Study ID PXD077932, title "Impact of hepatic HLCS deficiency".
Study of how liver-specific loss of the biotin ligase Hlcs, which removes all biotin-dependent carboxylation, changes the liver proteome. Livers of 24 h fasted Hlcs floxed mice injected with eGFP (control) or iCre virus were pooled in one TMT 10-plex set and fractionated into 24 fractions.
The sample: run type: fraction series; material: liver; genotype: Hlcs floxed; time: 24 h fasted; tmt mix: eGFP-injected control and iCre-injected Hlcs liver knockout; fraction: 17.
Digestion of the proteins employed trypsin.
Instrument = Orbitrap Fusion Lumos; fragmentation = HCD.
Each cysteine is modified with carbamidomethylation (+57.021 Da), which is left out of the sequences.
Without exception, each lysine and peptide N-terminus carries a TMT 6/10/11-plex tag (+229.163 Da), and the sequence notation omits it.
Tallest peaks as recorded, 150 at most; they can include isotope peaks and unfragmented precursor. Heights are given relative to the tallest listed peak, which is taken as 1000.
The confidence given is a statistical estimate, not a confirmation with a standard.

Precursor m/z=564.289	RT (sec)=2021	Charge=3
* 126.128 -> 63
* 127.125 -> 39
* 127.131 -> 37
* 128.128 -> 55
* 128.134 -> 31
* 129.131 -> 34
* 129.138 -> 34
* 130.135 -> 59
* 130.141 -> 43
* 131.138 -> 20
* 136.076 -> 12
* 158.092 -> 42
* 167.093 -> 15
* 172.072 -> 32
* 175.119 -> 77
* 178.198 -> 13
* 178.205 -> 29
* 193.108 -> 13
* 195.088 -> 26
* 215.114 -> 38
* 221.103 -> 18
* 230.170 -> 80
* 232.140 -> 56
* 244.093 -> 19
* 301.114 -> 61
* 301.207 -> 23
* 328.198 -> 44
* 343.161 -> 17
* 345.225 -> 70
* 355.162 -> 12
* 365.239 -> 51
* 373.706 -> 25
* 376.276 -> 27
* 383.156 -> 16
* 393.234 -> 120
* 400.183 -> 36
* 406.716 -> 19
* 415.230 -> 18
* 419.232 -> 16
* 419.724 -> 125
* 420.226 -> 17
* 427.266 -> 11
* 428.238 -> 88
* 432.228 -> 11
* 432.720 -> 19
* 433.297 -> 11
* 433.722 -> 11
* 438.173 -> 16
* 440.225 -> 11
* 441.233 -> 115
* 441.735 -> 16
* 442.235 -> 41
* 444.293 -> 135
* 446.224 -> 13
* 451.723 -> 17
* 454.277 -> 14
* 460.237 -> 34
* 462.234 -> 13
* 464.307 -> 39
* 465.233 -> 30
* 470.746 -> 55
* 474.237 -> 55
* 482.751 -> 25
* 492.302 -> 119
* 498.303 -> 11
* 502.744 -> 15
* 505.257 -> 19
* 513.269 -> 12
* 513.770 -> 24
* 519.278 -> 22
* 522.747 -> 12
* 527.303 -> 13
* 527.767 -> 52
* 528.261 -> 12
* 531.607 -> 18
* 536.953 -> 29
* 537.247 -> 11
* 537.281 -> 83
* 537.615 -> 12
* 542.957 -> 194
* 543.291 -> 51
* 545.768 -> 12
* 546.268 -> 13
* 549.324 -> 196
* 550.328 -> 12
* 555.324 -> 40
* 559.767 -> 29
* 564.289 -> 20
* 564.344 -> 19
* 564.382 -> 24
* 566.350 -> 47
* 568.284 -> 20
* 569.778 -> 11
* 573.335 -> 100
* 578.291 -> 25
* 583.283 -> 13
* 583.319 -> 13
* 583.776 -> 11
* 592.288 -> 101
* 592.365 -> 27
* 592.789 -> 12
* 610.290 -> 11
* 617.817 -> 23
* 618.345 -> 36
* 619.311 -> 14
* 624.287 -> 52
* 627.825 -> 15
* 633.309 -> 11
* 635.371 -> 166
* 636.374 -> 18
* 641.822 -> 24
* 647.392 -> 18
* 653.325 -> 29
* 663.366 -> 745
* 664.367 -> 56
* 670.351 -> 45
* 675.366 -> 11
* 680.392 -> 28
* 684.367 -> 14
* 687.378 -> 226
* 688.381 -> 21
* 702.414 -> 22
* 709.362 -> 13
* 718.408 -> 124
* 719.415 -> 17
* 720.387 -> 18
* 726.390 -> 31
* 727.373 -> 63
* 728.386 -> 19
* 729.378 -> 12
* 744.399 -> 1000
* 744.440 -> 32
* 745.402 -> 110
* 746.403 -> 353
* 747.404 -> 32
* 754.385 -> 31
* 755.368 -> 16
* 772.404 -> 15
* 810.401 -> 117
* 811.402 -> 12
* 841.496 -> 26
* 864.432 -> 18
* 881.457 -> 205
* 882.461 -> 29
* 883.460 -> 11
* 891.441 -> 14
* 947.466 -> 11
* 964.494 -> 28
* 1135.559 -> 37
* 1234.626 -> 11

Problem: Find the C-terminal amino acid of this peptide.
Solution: R (arginine).

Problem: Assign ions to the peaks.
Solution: {"126.128": "reporter", "127.125": "reporter", "127.131": "reporter", "128.128": "reporter", "128.134": "reporter", "129.131": "reporter", "129.138": "reporter", "130.135": "reporter", "130.141": "reporter", "131.138": "reporter", "136.076": "Y immonium", "158.092": "y1-17", "167.093": "HG-28 internal", "172.072": "GN internal", "175.119": "y1", "195.088": "HG internal", "215.114": "y2-17", "230.170": "intact tag", "232.140": "y2", "244.093": "NE internal", "301.114": "GNE internal", "328.198": "y3-17", "343.161": "NEV internal", "345.225": "y3", "365.239": "a1", "393.234": "b1", "400.183": "GNEV internal", "427.266": "y4-17", "432.228": "y8-18^2", "432.720": "y8-17^2", "438.173": "HGNE internal", "441.233": "y8^2", "441.735": "y8^2+i", "444.293": "y4", "464.307": "a2", "465.233": "b6-18^2", "474.237": "b6^2", "492.302": "b2", "502.744": "b7^2", "542.957": "precursor-64^3", "543.291": "precursor-64^3+i", "549.324": "b3", "550.328": "b3+i", "555.324": "y5-18", "559.767": "b8^2", "564.289": "precursor^3", "573.335": "y5", "624.287": "b9^2", "635.371": "a4", "636.374": "a4+i", "663.366": "b4", "664.367": "b4+i", "670.351": "y6-17", "687.378": "y6", "688.381": "y6+i", "726.390": "y7-18", "727.373": "y7-17", "744.399": "y7", "745.402": "y7+i", "746.403": "b5-64", "747.404": "b5-64+i", "810.401": "b5", "811.402": "b5+i", "864.432": "y8-17", "881.457": "y8", "882.461": "y8+i", "883.460": "b6-64", "947.466": "b6", "964.494": "y9-64", "1135.559": "y11-64", "1234.626": "y12-64"}

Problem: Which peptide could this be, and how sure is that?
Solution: YVGNM(+15.99)HGNEVLGR (near certain)
Looks chimeric with: APETSGPPPVDHPPPSSK (4+), giving y1 376.276, b3 527.303, y4 647.392, b6 772.404, y6 841.496